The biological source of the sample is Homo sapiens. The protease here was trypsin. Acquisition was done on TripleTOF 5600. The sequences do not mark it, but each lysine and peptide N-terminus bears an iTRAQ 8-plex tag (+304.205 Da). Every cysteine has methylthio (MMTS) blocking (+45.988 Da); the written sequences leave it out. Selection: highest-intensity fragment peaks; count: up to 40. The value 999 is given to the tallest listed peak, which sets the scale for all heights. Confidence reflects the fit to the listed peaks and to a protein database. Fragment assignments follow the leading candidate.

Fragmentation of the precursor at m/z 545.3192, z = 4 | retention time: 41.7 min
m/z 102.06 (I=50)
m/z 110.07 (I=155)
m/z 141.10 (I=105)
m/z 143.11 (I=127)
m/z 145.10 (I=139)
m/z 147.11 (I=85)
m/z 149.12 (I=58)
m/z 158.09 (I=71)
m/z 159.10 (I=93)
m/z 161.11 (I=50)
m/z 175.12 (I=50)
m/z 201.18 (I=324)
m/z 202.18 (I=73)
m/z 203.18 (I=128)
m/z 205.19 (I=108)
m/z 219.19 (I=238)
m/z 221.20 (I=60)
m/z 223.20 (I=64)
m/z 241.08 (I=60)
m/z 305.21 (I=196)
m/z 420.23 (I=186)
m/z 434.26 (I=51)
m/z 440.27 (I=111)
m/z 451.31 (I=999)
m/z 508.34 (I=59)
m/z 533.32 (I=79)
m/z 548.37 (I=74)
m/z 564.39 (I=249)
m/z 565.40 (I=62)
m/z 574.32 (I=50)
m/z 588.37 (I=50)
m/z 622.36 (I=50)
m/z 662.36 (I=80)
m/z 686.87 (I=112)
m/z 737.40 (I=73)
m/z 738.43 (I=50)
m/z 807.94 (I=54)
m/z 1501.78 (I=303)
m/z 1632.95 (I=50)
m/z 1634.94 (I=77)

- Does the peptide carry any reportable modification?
  No, none to report.

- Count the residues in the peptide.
  Residue count: 13.

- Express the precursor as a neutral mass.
  Evaluating 4 × (m/z − 1.00728) gives 2177.248 Da.

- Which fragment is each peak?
  451.31 y1; 420.23 b1; 533.32 b2; 622.36 b8++; 686.87 b9++; 1501.78 b10; 807.94 b11++

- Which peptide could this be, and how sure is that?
  DIIRQPSEEEIIK
ID confidence: high, 99%

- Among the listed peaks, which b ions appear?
  b1, b2, b8, b9, b10 and b11.

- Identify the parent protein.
  Astrocytic phosphoprotein PEA-15 (PEA15, Q15121), residues 110 to 122.

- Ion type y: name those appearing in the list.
  y1.